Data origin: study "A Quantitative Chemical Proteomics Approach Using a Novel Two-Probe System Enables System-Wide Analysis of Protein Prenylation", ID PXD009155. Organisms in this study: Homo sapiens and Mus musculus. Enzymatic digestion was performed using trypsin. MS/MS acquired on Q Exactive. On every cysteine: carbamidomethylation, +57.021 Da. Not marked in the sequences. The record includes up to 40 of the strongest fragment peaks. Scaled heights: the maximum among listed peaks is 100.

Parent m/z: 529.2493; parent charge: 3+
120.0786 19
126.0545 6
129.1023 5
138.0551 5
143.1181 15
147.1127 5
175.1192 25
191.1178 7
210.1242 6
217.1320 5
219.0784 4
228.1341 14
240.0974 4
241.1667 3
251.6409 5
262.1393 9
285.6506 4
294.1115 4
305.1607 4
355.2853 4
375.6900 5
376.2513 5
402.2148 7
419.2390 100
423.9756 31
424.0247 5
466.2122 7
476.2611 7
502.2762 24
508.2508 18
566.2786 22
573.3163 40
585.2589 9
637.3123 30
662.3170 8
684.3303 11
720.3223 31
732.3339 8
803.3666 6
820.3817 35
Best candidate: AFK[+14.0157]DEDTQAM[+15.9949]PFR (tentative) / AFKD[+14.0157]EDTQAM[+15.9949]PFR (speculative) / AFKDED[+14.0157]TQAM[+15.9949]PFR (speculative) / AFKDE[+14.0157]DTQAM[+15.9949]PFR (speculative)
Source protein: Ovalbumin (SERPINB14, P01012)
Species: Gallus gallus
Annotated peaks (best match):
120.0786 19 immonium F
126.0545 6 ?
129.1023 5 ?
138.0551 5 ?
143.1181 15 ?
147.1127 5 ?
175.1192 25 y1
191.1178 7 a2
210.1242 6 y3++
217.1320 5 ?
219.0784 4 AM[+15.9949] internal
228.1341 14 ?
240.0974 4 ?
241.1667 3 ?
251.6409 5 ?
262.1393 9 ?
285.6506 4 ?
294.1115 4 ?
305.1607 4 y2-NH3
355.2853 4 ?
375.6900 5 ?
376.2513 5 ?
402.2148 7 y3-NH3
419.2390 100 y3
423.9756 31 ?
424.0247 5 ?
466.2122 7 b8-H2O++
476.2611 7 ?
502.2762 24 y4-CH4SO
508.2508 18 ?
566.2786 22 y4
573.3163 40 y5-CH4SO
585.2589 9 ?
637.3123 30 y5
662.3170 8 ?
684.3303 11 y11++
720.3223 31 b6
732.3339 8 ?
803.3666 6 b7-H2O
820.3817 35 ?